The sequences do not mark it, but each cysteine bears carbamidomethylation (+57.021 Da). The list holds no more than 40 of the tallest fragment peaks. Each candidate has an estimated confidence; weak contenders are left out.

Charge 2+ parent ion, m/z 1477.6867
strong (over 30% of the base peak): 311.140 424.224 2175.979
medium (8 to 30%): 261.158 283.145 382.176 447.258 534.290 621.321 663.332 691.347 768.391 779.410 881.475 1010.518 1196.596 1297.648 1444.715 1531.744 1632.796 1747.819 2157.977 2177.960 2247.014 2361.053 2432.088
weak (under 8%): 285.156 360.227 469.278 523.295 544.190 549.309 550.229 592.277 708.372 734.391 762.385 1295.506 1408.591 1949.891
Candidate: YFLVANAPESDDTSFTWELFSSSVNK (very high, 99%)
Molecular formula: C135H192N30O45; Precursor mass error: -2.3 ppm; Explained intensity: 89%; Bond coverage: 21 of 25; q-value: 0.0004; Protein match: Methionine--tRNA ligase (metG, A0ABY3Z3T8); Protein's organism: Streptomyces rimosus
Fragment assignments: 261.16 -> y2, 360.23 -> y3, 447.26 -> y4, 534.29 -> y5, 621.32 -> y6, 768.39 -> y7, 881.48 -> y8, 1010.52 -> y9, 1196.60 -> y10, 1297.65 -> y11, 1444.72 -> y12, 1531.74 -> y13, 1632.80 -> y14, 1747.82 -> y15, 1949.89 -> y17, 2175.98 -> y19, 2247.01 -> y20, 2361.05 -> y21, 2432.09 -> y22, 311.14 -> b2, 424.22 -> b3, 523.30 -> b4, 708.37 -> b6, 779.41 -> b7, 2157.98 -> y19-H2O, 691.35 -> b6-NH3, 762.39 -> b7-NH3, 283.15 -> a2, 285.16 -> int. VAN, 544.19 -> int. PESDD

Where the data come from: Species sampled: Streptomyces rimosus subsp. rimosus. The sample: material: cells. Digested with trypsin. Spectra from Q Exactive HF. Charge deconvolution was applied to those fragments whose charge was readable.